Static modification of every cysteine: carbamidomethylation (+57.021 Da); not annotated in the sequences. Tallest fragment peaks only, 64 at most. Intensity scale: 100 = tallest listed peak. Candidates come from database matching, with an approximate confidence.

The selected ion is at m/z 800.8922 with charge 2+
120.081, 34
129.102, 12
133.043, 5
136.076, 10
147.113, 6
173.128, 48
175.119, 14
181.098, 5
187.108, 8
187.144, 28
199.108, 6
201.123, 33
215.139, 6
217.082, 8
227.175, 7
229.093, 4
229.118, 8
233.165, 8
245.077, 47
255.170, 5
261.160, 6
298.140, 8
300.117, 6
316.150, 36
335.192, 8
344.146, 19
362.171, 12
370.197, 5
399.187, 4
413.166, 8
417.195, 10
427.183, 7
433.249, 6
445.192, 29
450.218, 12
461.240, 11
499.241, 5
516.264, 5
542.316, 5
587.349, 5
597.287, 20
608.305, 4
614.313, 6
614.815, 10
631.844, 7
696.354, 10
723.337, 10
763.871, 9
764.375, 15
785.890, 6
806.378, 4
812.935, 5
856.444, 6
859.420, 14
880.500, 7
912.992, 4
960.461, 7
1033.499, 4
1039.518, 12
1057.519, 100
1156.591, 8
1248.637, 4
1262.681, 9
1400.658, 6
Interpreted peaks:
ion	m/z
y1	147.113
y3	335.192
y4	450.218
y5	597.287
y6	696.354
y7	859.420
y8	960.461
y9	1057.519
y10	1156.591
y12	1400.658
b2	201.123
b3	316.150
b4	445.192
y1-H2O	129.102
y9-H2O	1039.518
b3-H2O	298.140
b4-H2O	427.183
a2	173.128
a4	417.195
internal PT-H2O	181.098
internal PT	199.108
internal DT	217.082
internal LD	229.118
internal DE	245.077
internal DEV	344.146
internal PTY	362.171
internal VPTY	461.240
internal PTYVF	608.305
internal PTYVFD	723.337
Imm-F	120.081
Imm-Y	136.076
Sequence: SLDEVPTYVFDTSK (confidence 99%)
Modified residues: none
Chemical formula: C72H109N15O26
Precursor error: +1.9 ppm
Share of listed intensity explained: 70%
Bond coverage: 11 of 13
From protein: VWFD domain-containing protein (DPMN_085264, A0A9D3YFR2)
Order not shown by the fragments: S1-L2, T12-S13

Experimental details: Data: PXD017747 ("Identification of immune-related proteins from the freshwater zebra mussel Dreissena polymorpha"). The sample analysed here came from Dreissena polymorpha. Digestion: trypsin. Run on Q Exactive HF.